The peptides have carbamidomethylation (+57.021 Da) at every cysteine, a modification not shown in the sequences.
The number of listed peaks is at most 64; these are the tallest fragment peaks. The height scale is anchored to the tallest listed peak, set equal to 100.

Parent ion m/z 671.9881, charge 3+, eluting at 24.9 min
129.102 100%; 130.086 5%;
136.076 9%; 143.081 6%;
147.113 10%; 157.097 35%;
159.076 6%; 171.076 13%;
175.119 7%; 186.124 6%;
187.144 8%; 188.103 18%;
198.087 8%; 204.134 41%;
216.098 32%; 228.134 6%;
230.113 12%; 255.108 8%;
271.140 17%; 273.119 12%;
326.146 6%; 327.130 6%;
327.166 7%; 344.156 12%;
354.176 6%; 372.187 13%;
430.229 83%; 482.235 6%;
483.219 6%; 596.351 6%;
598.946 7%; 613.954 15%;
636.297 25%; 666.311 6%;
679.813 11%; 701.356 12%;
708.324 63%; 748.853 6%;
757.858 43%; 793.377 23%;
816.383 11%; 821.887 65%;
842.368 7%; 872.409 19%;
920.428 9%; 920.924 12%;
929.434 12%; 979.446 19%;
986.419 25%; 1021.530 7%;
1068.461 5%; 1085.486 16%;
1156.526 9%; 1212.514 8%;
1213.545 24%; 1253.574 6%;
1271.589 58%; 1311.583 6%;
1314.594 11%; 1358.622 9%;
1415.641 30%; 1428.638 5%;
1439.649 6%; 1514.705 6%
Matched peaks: none
ID: not identified

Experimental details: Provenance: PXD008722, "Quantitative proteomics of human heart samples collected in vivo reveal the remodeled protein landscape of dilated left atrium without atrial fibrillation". The sample derives from Homo sapiens. Sample conditions: material: right atrium biopsy; clinical group: mitral valve regurgitation; fraction: 7. Cleavage enzyme: trypsin. Measured on Q Exactive (HCD).